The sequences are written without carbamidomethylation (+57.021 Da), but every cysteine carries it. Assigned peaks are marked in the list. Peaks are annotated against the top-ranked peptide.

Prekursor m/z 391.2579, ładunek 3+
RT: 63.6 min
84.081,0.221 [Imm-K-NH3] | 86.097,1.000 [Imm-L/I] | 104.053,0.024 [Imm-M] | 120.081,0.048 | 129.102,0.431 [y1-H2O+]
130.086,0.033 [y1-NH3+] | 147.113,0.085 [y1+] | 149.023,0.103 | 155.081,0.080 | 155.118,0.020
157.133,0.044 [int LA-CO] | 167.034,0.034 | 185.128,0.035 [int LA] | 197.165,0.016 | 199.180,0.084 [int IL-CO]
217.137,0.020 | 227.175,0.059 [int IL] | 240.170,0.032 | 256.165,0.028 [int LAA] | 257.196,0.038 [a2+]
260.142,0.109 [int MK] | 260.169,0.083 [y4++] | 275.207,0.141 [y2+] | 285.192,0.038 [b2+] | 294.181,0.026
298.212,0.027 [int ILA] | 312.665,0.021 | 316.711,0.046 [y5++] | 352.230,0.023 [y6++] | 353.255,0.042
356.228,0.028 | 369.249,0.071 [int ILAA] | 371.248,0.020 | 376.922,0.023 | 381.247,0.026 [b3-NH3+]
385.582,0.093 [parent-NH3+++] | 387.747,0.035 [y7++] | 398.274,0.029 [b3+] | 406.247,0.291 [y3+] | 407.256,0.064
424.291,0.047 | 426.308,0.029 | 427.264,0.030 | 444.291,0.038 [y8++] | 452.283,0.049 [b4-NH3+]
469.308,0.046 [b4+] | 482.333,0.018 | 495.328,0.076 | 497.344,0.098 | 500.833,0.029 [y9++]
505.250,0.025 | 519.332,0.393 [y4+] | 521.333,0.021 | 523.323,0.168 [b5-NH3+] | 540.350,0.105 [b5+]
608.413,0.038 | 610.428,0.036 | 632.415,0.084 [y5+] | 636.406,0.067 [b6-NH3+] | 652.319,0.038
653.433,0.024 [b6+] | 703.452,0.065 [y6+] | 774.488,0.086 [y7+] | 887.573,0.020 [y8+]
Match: [+43.0058]-KILAAIIMKK
How sure: fairly high, 85%
Next best: K[+43.0058]ILAAIIMKK - very low, 5%
Same sequence; the site is what is uncertain.
Modifications: carbamylation on the N-terminus
Chemical formula: C54H102N14O12S
Theoretical neutral mass: 1170.7522 Da
Precursor mass error: -0.3 ppm
Matched intensity: 81%
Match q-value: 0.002
From protein: Double-stranded RNA-specific adenosine deaminase (ADAR, P55265)
Organism: Homo sapiens
Observed mass: 1170.752 Da
Order not shown by the fragments: none

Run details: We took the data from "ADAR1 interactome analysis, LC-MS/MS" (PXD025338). Organism of origin: Homo sapiens. Conditions of this sample: strain: HEK-293T; material: cells. Proteolysis was carried out with trypsin. The instrument in this experiment was Q Exactive; ions were fragmented by HCD.